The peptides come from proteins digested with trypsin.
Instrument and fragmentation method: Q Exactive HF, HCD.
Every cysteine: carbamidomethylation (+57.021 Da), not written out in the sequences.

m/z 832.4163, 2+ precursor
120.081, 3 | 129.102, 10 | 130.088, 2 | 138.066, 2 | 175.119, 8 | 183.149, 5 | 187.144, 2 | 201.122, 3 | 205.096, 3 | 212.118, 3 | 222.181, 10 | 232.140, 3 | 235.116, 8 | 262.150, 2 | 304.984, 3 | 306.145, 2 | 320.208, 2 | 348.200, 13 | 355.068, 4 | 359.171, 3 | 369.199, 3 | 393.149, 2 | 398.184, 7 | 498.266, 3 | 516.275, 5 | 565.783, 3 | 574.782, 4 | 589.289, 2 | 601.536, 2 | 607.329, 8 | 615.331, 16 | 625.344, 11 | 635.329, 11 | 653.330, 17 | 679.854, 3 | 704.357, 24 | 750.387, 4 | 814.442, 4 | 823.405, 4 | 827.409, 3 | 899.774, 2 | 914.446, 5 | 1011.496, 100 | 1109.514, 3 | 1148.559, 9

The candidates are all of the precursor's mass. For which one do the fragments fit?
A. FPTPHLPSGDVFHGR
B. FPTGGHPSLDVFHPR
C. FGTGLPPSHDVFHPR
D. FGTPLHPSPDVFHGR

Candidate D. Ion matches (b and y): 7 for A, 1 for B, 4 for C and 15 for D.

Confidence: very strong, 99%
Peak identities: 1011.496 [y9], 653.330 [b6], 615.331 [y5], 348.200 [int. PLH], 635.329 [b6-H2O], 625.344 [a6], 1148.559 [b11], 235.116 [int. HP], 175.119 [y1], 914.446 [y8], 516.275 [b5], 574.782 [b11²⁺], 823.405 [precursor-H2O²⁺], 750.387 [b7], 827.409 [y7], 369.199 [y3], 565.783 [b11-H2O²⁺], 120.081 [immonium F], 232.140 [y2], 205.096 [b2], 679.854 [y12²⁺], 498.266 [b5-H2O], 306.145 [b3]